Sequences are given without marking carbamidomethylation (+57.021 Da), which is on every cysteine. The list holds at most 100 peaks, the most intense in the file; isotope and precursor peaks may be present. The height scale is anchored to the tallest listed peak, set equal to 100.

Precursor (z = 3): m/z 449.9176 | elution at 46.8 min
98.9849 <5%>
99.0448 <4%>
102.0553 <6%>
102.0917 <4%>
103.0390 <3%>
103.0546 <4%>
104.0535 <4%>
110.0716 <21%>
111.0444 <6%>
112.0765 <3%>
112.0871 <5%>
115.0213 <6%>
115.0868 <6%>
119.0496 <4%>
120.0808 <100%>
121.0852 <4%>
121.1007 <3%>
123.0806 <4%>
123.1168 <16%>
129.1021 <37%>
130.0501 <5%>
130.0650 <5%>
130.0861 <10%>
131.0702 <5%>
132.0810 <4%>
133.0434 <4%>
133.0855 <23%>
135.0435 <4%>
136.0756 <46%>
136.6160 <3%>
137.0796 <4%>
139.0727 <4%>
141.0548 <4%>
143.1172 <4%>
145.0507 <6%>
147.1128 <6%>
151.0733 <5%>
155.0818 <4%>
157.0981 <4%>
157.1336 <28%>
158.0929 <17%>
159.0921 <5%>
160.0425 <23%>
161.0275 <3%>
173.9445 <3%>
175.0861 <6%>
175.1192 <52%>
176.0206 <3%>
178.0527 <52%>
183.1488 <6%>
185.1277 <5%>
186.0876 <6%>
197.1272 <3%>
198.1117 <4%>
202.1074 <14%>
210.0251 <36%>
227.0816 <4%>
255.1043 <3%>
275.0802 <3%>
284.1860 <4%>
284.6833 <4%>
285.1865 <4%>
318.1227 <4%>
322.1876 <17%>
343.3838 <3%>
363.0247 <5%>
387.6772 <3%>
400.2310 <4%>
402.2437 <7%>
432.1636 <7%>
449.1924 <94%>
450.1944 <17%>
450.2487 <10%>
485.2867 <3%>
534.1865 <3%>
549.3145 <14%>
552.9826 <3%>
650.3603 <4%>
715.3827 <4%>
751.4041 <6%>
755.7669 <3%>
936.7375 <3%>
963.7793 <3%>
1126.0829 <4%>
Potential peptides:
* ALQNAVTTFLNR	very high, 98%
Molecular formula: C59H98N18O18
Error: +0.2 ppm
Share of listed intensity explained: 27%
Cleavages seen: 6 of 11
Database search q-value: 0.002
Precursor neutral mass: 1346.731 Da
Order taken from the database: A1-L2, Q3-V6, L10-N11
Marked peaks: 175.12 y1, 402.24 y3, 549.31 y4, 650.36 y5, 751.40 y6, 185.13 b2, 158.09 y1-17, 157.13 a2, 285.19 a3, 112.09 imm R-17, 120.08 imm F, 121.09 imm F iso1

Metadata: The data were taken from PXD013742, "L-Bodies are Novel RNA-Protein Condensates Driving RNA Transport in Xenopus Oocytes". The specimen is from Xenopus laevis. The sample was digested using trypsin. For these measurements the instrument was Q Exactive.